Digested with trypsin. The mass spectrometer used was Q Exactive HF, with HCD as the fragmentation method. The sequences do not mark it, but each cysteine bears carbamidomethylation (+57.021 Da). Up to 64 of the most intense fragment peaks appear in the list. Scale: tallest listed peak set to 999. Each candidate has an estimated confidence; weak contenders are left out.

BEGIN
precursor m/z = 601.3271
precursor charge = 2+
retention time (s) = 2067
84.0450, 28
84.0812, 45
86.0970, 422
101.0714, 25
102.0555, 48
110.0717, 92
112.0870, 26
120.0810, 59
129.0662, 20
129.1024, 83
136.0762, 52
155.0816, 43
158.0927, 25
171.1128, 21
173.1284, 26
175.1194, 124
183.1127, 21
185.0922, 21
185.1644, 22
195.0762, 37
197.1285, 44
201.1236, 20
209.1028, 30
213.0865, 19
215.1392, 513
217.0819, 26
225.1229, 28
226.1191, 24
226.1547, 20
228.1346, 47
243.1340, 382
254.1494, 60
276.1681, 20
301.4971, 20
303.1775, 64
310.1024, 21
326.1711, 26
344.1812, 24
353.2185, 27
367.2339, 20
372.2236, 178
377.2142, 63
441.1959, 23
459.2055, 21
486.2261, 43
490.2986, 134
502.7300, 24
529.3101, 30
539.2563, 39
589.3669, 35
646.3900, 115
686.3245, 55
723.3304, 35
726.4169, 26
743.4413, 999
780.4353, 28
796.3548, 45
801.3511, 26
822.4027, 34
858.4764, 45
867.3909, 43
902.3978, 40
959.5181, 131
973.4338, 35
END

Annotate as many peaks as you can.
84.0450 [immonium E-H2O], 86.0970 [immonium L/I], 102.0555 [immonium E], 112.0870 [immonium R-NH3], 155.0816 [internal PG], 158.0927 [y1-NH3], 175.1194 [y1], 185.0922 [internal DP-CO], 213.0865 [internal DP], 215.1392 [a2], 217.0819 [internal TD], 225.1229 [b2-H2O], 243.1340 [b2], 254.1494 [internal PGV], 276.1681 [y2], 326.1711 [b3-H2O], 344.1812 [b3], 367.2339 [internal PGVL], 372.2236 [y7²⁺], 377.2142 [y3], 441.1959 [b4-H2O], 459.2055 [b4], 490.2986 [y4], 589.3669 [y5], 646.3900 [y6], 726.4169 [y7-NH3], 743.4413 [y7], 858.4764 [y8], 959.5181 [y9]

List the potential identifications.
LETDPGVLTTR
How sure: 99%
Other candidates: -

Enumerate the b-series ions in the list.
b2, b3 and b4.

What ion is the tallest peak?
That's y7 at m/z 743.4413, in other words the last 7 residues (PGVLTTR), charge 1+.

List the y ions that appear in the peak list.
y1, y2, y3, y4, y5, y6, y7, y8 and y9.

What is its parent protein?
Transcription termination factor Rho (rho, A0ABY6IBZ3), residues 408 to 418.